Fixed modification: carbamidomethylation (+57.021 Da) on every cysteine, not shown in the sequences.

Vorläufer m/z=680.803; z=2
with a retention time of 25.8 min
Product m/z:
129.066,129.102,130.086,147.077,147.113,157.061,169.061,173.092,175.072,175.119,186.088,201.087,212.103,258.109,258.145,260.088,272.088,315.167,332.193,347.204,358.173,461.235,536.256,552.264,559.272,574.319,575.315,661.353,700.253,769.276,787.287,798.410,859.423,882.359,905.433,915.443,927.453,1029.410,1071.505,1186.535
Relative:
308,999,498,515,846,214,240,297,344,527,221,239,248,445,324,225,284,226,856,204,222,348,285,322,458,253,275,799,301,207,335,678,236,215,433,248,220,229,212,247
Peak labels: 129.102 (y(1)-H2O), 332.193 (y(3)), 147.113 (y(1)), 661.353 (y(6)), 798.410 (y(7)), 147.077 (a(2)), 130.086 (y(1)-NH3), 461.235 (y(4)), 175.072 (b(2)), 787.287 (b(8)), 258.145 (y(2)-NH3), 700.253 (b(7)), 536.256 (y(10) 2+), 272.088 (b(3)-H2O), 574.319 (y(5)), 1186.535 (y(11)), 1029.410 (b(10)), 315.167 (y(3)-NH3), 260.088 (internal-SDG), 186.088 (internal-GQ), 927.453 (y(8)), 882.359 (b(9)-H2O), 157.061 (b(2)-H2O), 1071.505 (y(10)), 769.276 (b(8)-H2O)
Best hit: SSDGSEHSLEGQK [0.99]
Monoisotopic mass: 1359.5903 Da
Bond coverage: 9 of 12
From protein: Receptor-type tyrosine-protein phosphatase zeta (PTPRZ1, P23471)
Protein's organism: Homo sapiens
Measured neutral mass: 1359.591 Da
Order not shown by the fragments: G4-S5, G11-Q12

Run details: Source organism: Homo sapiens. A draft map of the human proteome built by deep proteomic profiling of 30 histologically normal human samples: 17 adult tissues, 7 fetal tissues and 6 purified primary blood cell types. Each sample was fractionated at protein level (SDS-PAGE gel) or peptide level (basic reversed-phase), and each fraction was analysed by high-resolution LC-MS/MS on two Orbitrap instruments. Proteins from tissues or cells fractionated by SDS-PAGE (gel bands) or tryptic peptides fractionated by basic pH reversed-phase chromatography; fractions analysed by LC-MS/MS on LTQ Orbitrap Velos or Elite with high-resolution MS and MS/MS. Sample conditions: clinical group: histologically normal; time: fetal; material: brain; extract: basic reversed-phase peptide fractionation; method: basic reversed-phase fractionation, LTQ Orbitrap Elite; fraction: 20. The technique used to fragment the peptides was HCD.